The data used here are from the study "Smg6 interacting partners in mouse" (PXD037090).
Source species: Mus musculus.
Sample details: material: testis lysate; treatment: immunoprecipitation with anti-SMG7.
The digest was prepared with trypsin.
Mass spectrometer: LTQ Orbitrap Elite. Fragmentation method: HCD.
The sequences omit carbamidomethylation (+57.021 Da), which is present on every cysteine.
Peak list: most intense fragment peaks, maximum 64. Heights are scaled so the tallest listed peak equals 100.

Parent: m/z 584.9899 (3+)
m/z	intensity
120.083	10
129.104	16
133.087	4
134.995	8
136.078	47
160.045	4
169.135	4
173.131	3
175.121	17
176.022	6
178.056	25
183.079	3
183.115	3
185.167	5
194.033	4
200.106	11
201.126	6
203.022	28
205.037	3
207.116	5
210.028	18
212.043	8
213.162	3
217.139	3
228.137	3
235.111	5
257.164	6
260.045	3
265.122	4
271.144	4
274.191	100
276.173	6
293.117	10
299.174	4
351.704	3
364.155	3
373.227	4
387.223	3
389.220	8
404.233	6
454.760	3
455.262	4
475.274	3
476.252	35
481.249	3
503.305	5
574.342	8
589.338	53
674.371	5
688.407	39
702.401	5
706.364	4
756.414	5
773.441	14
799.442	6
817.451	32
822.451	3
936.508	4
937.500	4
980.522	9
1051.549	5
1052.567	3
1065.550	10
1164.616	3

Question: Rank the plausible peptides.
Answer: FKQVAQAYEVLSDVR
Reliability: fairly high, 90%

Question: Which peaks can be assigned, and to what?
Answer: imm F 120.083 | imm Y 136.078 | int(LS-28) 173.131 | y1 175.121 | int(LS-18) 183.115 | int(VL-28) 185.167 | int(AQ) 200.106 | int(LS) 201.126 | int(AY-28) 207.116 | int(VL) 213.162 | int(QV) 228.137 | int(AY) 235.111 | y2-17 257.164 | int(YE-28) 265.122 | int(AQA) 271.144 | y2 274.191 | b2 276.173 | int(YE) 293.117 | int(QVA) 299.174 | b6^2 351.704 | int(AYE) 364.155 | b7^2 387.223 | y3 389.220 | b3 404.233 | y4 476.252 | b4 503.305 | b5 574.342 | y5 589.338 | y6 688.407 | b6 702.401 | b7-17 756.414 | b7 773.441 | y7-18 799.442 | y7 817.451 | b8 936.508 | y8 980.522 | y9 1051.549 | b9 1065.550 | b10 1164.616

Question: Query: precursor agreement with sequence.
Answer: The mass error is +15.5 ppm, as the calculated m/z is 584.9808.

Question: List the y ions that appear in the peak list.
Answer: y1, y2, y3, y4, y5, y6, y7, y8 and y9.